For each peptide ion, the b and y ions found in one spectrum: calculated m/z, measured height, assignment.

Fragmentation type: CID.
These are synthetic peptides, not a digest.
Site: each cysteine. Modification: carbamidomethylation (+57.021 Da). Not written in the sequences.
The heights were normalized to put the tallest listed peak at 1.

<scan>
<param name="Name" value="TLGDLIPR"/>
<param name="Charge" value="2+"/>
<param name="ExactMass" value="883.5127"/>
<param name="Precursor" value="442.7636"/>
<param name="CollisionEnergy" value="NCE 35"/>
<mz>215.14 272.16 385.26 387.19 392.24 498.34 500.27 613.36 670.39</mz>
<I>0.240 0.180 0.110 0.050 0.020 0.090 0.060 0.120 1.000</I>
<label>"b2+" "b3+" "y3+" "b4+" "y7++" "y4+" "b5+" "b6+" "y6+"</label>
</scan>

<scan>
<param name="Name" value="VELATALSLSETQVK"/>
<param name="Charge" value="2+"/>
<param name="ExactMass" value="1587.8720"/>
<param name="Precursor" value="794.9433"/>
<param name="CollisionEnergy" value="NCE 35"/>
<mz>229.12 246.18 342.20 374.24 413.24 475.29 514.29 585.32 604.33 680.89 691.36 698.41 804.45 891.48 898.52 985.56 1004.56 1075.60 1114.60 1176.65 1215.65 1247.68 1343.71 1360.77 1442.77</mz>
<I>0.010 0.040 0.050 0.090 0.050 0.320 0.040 0.230 0.430 0.460 1.000 0.370 0.420 0.990 0.220 0.180 0.640 0.290 0.110 0.260 0.130 0.100 0.110 0.060 0.210</I>
<label>"b2+" "y2+" "b3+" "y3+" "b4+" "y4+" "b5+" "b6+" "y5+" "y13++" "y6+" "b7+" "y7+" "y8+" "b9+" "b10+" "y9+" "y10+" "b11+" "y11+" "b12+" "y12+" "b13+" "y13+" "b14+"</label>
</scan>

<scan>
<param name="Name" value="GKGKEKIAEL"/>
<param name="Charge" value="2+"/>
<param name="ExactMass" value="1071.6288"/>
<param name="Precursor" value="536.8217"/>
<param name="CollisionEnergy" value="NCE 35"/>
<mz>186.12 243.15 261.14 332.18 371.24 406.75 415.75 444.26 445.27 471.27 500.28 508.31 573.36 628.38 702.40 741.46 812.50 830.50 887.52 941.54</mz>
<I>0.150 0.170 0.040 0.040 0.100 0.100 0.020 0.150 0.140 1.000 0.100 0.050 0.090 0.120 0.210 0.280 0.360 0.070 0.600 0.050</I>
<label>"b2+" "b3+" "y2+" "y3+" "b4+" "b8++" "y7++" "y8++" "y4+" "b9++" "b5+" "y9++" "y5+" "b6+" "y6+" "b7+" "b8+" "y7+" "y8+" "b9+"</label>
</scan>

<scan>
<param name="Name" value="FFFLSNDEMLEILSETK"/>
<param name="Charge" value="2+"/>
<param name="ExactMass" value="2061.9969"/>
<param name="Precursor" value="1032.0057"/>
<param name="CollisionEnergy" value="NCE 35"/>
<mz>295.14 377.20 442.21 464.24 466.77 532.29 555.30 577.32 596.81 642.33 690.40 711.35 754.86 756.37 811.40 819.45 871.40 884.94 932.53 1000.44 1063.57 1131.48 1192.61 1244.57 1307.64 1373.61 1421.68 1486.69 1508.71 1599.78 1621.80 1768.87</mz>
<I>0.038 0.019 1.000 0.151 0.019 0.038 0.585 0.170 0.038 0.038 0.170 0.038 0.094 0.057 0.019 0.208 0.076 0.113 0.189 0.283 0.189 0.076 0.170 0.057 0.151 0.057 0.170 0.113 0.283 0.076 0.076 0.038</I>
<label>"b2+" "y3+" "b3+" "y4+" "y8++" "y9++" "b4+" "y5+" "y10++" "b5+" "y6+" "y12++" "y13++" "b6+" "y14++" "y7+" "b7+" "y15++" "y8+" "b8+" "y9+" "b9+" "y10+" "b10+" "y11+" "b11+" "y12+" "b12+" "y13+" "b13+" "y14+" "y15+"</label>
</scan>

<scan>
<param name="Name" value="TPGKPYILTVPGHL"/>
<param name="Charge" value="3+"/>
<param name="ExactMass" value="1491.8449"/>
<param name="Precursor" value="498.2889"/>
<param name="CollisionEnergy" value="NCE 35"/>
<mz>199.11 212.12 261.66 269.16 312.18 326.18 368.72 379.22 384.22 423.24 425.26 435.76 481.28 486.28 522.30 535.82 584.34 612.85 619.37 623.35 644.34 647.88 681.38 696.41 736.44 757.42 870.51 971.56</mz>
<I>0.030 0.030 0.030 0.040 0.030 0.020 0.090 0.130 0.130 1.000 0.060 0.250 0.150 0.260 0.280 0.320 0.020 0.020 0.010 0.410 0.040 0.100 0.060 0.040 0.080 0.180 0.050 0.030</I>
<label>"b2+" "y4++" "y5++" "y2+" "y6++" "y3+" "y7++" "b7++" "b4+" "y4+" "y8++" "b8++" "b5+" "b9++" "y5+" "b10++" "b11++" "b12++" "y11++" "y6+" "b6+" "y12++" "b13++" "y13++" "y7+" "b7+" "b8+" "b9+"</label>
</scan>

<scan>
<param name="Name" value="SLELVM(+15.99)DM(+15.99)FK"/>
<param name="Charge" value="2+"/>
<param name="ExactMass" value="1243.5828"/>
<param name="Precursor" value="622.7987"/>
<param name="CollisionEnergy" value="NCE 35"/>
<mz>201.12 294.18 330.17 352.14 401.68 441.22 443.25 458.22 522.74 542.32 556.24 579.28 689.35 703.28 802.35 804.38 915.43 951.42 1044.47 1098.48</mz>
<I>0.190 0.080 0.300 0.010 0.080 0.090 0.370 0.030 0.560 0.360 0.390 0.090 0.150 1.000 0.950 0.060 0.740 0.080 0.500 0.130</I>
<label>"b2+" "y2+" "b3+" "y5++" "y6++" "y3+" "b4+" "y7++" "y8++" "b5+" "y4+" "y9++" "b6+" "y5+" "y6+" "b7+" "y7+" "b8+" "y8+" "b9+"</label>
</scan>

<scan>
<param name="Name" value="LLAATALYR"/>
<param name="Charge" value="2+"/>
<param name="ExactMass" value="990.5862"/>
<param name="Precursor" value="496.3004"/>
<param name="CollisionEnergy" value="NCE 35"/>
<mz>175.12 227.18 298.21 338.18 369.25 383.22 439.76 451.27 470.30 522.30 541.33 623.35 654.42 694.39 765.43 817.48 878.51</mz>
<I>0.010 0.280 0.100 0.090 0.100 0.020 0.020 0.110 0.080 0.160 0.070 0.260 0.050 0.200 1.000 0.020 0.030</I>
<label>"y1+" "b2+" "b3+" "y2+" "b4+" "y7++" "y8++" "y3+" "b5+" "y4+" "b6+" "y5+" "b7+" "y6+" "y7+" "b8+" "y8+"</label>
</scan>

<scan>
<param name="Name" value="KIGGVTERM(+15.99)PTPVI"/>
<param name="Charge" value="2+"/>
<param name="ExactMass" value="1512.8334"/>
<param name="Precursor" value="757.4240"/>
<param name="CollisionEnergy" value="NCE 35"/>
<mz>231.17 242.19 299.21 328.22 343.20 356.23 429.27 455.30 494.77 526.32 530.28 543.29 556.35 579.81 593.82 608.32 636.83 642.34 673.36 685.39 691.88 693.38 829.46 841.49 958.50 988.52 1059.55 1085.58 1158.62 1186.62 1215.64 1272.66 1283.68 1385.75</mz>
<I>0.030 0.030 0.040 0.290 0.020 0.030 0.020 0.130 0.020 0.090 0.030 0.030 0.090 0.070 0.380 0.030 0.030 0.600 0.050 0.190 1.000 0.190 0.210 0.110 0.190 0.150 0.420 0.020 0.090 0.280 0.060 0.310 0.100 0.120</I>
<label>"y2+" "b2+" "b3+" "y3+" "b7++" "b4+" "y4+" "b5+" "b9++" "y5+" "y9++" "b10++" "b6+" "y10++" "b11++" "y11++" "y12++" "b12++" "y6+" "b7+" "b13++" "y13++" "y7+" "b8+" "y8+" "b9+" "y9+" "b10+" "y10+" "b11+" "y11+" "y12+" "b12+" "y13+"</label>
</scan>

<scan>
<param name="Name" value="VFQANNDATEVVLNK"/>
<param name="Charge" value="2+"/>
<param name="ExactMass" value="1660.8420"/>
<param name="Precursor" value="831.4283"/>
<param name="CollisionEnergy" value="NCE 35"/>
<mz>247.14 261.16 374.24 375.20 401.74 446.24 473.31 494.77 560.28 572.38 674.33 701.42 708.36 781.89 789.35 802.47 860.39 873.50 961.44 988.53 1090.48 1102.57 1189.55 1216.62 1287.65 1288.62 1401.70 1415.71 1515.74</mz>
<I>0.040 0.180 0.850 0.350 0.010 0.160 0.910 0.020 0.100 0.360 0.130 0.290 0.970 0.160 0.160 0.450 0.050 0.350 0.060 0.500 0.160 0.470 0.460 0.720 0.820 1.000 0.220 0.100 0.090</I>
<label>"b2+" "y2+" "y3+" "b3+" "y7++" "b4+" "y4+" "y9++" "b5+" "y5+" "b6+" "y6+" "y13++" "y14++" "b7+" "y7+" "b8+" "y8+" "b9+" "y9+" "b10+" "y10+" "b11+" "y11+" "y12+" "b12+" "b13+" "y13+" "b14+"</label>
</scan>

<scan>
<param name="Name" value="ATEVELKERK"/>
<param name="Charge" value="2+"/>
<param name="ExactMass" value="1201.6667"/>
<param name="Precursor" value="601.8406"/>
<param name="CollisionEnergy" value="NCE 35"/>
<mz>302.13 303.21 337.22 401.20 401.74 432.26 451.28 515.80 528.79 530.25 560.35 566.32 643.33 673.44 771.42 802.48 900.47 901.55 1030.59 1056.57</mz>
<I>0.102 0.245 0.102 0.143 0.020 0.326 0.592 0.490 1.000 0.163 0.469 0.449 0.122 0.592 0.061 0.592 0.265 0.388 0.143 0.143</I>
<label>"b3+" "y2+" "y5++" "b4+" "y6++" "y3+" "y7++" "y8++" "b9++" "b5+" "y4+" "y9++" "b6+" "y5+" "b7+" "y6+" "b8+" "y7+" "y8+" "b9+"</label>
</scan>

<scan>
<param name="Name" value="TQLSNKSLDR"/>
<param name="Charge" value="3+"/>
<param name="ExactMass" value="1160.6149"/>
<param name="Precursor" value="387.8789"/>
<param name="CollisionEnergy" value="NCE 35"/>
<mz>175.12 202.12 230.11 245.63 290.15 309.68 343.20 366.70 403.23 410.22 436.75 466.76 490.26 494.26 530.79 672.37</mz>
<I>0.040 0.020 0.260 0.020 0.030 0.010 0.040 0.040 0.040 0.110 0.050 1.000 0.110 0.010 0.050 0.010</I>
<label>"y1+" "y3++" "b2+" "y4++" "y2+" "y5++" "b3+" "y6++" "y3+" "y7++" "b8++" "y8++" "y4+" "b9++" "y9++" "b6+"</label>
</scan>

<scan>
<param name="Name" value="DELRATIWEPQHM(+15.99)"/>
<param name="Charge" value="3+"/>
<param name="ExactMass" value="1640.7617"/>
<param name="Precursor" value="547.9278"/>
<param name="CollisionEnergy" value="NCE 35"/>
<mz>245.08 264.62 303.11 329.14 400.22 422.18 431.17 493.26 514.26 528.22 529.24 557.78 606.31 642.81 657.27 670.34 686.35 699.35 738.87 799.43 843.35 985.51 1114.55</mz>
<I>0.048 0.309 0.048 0.048 0.095 0.643 0.024 0.452 0.048 1.000 0.309 0.690 0.024 0.048 0.333 0.095 0.119 0.238 0.071 0.476 0.214 0.095 0.119</I>
<label>"b2+" "y4++" "y2+" "y5++" "b7++" "y6++" "y3+" "b8++" "b4+" "y4+" "y8++" "b9++" "b10++" "y10++" "y5+" "b11++" "b6+" "y11++" "b12++" "b7+" "y6+" "b8+" "b9+"</label>
</scan>